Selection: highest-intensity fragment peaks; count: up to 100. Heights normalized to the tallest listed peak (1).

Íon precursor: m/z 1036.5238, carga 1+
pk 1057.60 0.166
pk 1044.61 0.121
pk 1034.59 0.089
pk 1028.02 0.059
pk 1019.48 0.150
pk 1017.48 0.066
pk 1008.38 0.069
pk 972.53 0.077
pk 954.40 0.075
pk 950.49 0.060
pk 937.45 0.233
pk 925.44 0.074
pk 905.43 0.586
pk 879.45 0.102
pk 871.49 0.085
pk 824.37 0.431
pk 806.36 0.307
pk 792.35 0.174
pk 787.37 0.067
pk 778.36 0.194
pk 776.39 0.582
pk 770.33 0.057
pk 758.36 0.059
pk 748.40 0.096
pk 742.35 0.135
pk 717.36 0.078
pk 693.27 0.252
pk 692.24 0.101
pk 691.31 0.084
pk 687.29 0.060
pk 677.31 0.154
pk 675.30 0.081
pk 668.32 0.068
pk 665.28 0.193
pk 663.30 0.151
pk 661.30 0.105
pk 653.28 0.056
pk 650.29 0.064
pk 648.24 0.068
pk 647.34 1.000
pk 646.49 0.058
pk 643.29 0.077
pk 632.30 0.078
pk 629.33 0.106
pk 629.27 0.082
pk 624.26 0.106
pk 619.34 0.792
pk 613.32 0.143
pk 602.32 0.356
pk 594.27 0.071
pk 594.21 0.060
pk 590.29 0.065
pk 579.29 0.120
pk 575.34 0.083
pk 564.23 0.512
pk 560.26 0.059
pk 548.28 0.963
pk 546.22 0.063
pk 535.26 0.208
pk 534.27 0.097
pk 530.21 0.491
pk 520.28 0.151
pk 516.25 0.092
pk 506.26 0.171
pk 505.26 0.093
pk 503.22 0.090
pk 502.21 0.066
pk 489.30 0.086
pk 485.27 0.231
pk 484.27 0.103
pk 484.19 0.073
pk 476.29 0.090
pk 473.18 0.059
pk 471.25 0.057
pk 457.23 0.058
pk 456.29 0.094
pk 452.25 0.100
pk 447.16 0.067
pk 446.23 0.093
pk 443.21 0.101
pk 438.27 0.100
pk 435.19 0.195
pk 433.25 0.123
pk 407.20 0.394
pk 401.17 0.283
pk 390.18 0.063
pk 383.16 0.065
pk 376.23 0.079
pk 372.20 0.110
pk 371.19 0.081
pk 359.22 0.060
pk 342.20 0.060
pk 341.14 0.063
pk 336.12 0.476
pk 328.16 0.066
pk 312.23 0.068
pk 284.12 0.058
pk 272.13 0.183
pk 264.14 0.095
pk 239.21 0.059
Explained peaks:
- 390.18: y3
- 661.30: y6
- 824.37: y7
- 937.45: y8
- 376.23: b3
- 433.25: b4
- 548.28: b5
- 647.34: b6
- 776.39: b7
- 905.43: b8
- 471.25: y4-H2O
- 643.29: y6-H2O
- 806.36: y7-H2O
- 629.33: b6-H2O
- 758.36: b7-H2O
- 520.28: a5
- 619.34: a6
- 748.40: a7
- 1019.48: precursor-NH3
- 272.13: int. GDV
- 336.12: int. YGD
- 401.17: int. GDVE
- 435.19: int. YGDV
- 473.18: int. DVEE
Interpretation: VLYGDVEEL (confidence 0.99)
Monoisotopic mass: 1035.5124 Da; Error: +3.9 ppm; Matched intensity: 45%; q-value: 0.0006; Protein: Cytoskeleton-associated protein 4 (CKAP4, Q07065); Species: Homo sapiens; Precursor neutral mass: 1035.517 Da; Residues whose order the peaks leave open: none

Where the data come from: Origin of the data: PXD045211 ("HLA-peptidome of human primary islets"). Biological source: Homo sapiens. Sample details: material: pancreatic islets; clinical group: non-diabetic donor; treatment: none (untreated); extract: HLA class I-bound peptides (W6/32 immunoprecipitation). The analysis was done without digesting the sample with a protease. Instrument: timsTOF SCP.